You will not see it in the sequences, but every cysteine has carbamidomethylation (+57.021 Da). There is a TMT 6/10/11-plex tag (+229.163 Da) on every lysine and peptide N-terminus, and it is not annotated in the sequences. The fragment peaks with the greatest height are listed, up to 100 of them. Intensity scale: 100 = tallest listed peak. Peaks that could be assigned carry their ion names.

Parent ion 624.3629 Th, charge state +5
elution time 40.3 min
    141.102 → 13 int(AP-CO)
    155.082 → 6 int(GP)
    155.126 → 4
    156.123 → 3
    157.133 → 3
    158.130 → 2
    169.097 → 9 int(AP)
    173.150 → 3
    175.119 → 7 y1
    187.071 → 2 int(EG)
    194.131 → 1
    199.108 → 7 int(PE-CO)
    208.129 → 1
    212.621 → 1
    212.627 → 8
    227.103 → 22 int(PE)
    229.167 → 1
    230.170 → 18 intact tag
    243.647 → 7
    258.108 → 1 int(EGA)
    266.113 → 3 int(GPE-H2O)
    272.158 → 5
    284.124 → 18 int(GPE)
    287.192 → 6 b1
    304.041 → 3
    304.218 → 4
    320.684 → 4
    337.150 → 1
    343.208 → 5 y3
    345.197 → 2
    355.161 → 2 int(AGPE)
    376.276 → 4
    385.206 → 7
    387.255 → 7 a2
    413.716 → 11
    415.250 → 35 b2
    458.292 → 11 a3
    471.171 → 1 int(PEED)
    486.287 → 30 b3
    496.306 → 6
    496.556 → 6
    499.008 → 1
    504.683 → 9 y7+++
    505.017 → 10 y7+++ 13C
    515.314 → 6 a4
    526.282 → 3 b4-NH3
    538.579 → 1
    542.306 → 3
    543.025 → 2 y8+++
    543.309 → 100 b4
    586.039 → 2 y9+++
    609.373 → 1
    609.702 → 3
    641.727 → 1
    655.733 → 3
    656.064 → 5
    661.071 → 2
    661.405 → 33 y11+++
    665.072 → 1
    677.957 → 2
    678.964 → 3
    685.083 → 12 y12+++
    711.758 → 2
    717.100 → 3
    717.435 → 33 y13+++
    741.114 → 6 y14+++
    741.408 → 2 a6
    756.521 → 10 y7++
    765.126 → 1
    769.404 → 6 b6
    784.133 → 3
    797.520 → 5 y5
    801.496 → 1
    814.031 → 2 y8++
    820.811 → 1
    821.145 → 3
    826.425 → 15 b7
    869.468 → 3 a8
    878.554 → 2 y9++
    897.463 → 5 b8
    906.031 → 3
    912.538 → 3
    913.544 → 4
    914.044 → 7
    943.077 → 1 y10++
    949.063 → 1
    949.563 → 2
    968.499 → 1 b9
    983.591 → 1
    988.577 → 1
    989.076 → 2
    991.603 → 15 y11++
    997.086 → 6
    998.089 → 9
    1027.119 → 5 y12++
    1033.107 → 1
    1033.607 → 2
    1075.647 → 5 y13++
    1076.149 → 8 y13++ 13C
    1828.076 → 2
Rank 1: GQAGPEGAAPAPEEDKKPKPAR
Est. probability: 0.99
Could also be: none in contention
Error: +0.9 ppm | Bond coverage: 17 of 21 | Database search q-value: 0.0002 | From protein: Hypoxia up-regulated protein 1 (Hyou1, Q9JKR6) | Organism: Mus musculus | Residues the ladder does not order: P5-E6, P18-K19, P20-A21

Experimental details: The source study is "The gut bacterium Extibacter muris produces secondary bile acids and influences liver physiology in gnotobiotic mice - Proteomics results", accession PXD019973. The sample was taken from Mus musculus. Experimental condition: material: liver. Enzymatic digestion was performed using trypsin. The spectra were recorded on Q Exactive HF.